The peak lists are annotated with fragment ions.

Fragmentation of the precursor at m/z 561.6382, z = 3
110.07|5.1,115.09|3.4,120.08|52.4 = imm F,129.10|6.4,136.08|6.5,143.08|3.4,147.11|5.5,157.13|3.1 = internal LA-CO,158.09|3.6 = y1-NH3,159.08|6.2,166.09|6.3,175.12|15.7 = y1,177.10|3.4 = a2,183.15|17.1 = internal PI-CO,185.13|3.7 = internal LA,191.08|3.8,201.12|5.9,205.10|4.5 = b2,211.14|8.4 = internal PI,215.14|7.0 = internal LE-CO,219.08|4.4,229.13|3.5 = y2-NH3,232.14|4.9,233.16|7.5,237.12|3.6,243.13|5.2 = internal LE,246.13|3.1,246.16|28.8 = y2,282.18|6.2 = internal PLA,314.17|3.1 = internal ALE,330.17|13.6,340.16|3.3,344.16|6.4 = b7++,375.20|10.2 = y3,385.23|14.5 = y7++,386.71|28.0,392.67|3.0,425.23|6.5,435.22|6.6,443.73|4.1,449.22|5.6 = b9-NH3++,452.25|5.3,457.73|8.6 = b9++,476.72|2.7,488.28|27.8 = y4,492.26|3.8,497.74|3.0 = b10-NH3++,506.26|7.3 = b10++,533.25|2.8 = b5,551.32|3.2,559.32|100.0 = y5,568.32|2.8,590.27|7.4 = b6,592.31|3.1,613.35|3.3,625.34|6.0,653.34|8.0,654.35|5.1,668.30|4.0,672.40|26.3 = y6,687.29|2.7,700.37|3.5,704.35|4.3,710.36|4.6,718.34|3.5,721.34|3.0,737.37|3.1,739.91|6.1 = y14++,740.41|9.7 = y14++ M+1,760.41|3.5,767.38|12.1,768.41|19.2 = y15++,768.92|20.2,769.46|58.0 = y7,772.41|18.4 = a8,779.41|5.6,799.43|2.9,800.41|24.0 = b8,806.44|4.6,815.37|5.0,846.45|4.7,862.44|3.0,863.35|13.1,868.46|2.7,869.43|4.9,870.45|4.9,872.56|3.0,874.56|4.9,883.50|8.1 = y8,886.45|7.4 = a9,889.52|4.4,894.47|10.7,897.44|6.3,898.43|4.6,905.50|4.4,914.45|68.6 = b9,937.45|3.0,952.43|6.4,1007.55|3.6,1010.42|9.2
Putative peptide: FGGDRGPINPLALEAR
P(correct): 0.99
Calculated monoisotopic mass: 1681.8900 Da
Precursor mass error: +1.6 ppm
Share of listed intensity explained: 63%
Organism: Toxoplasma gondii
Neutral mass: 1681.893 Da

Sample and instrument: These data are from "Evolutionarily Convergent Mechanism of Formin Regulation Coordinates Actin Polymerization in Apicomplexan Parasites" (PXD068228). Material from Toxoplasma gondii ME49 was analysed. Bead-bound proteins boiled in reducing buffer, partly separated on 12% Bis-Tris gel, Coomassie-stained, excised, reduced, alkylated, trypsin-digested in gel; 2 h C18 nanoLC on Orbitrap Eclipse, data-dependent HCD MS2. Sample conditions: strain: ME49; extract: in-gel tryptic digest. The proteins had been digested by trypsin. Note that the instrument was Orbitrap Eclipse.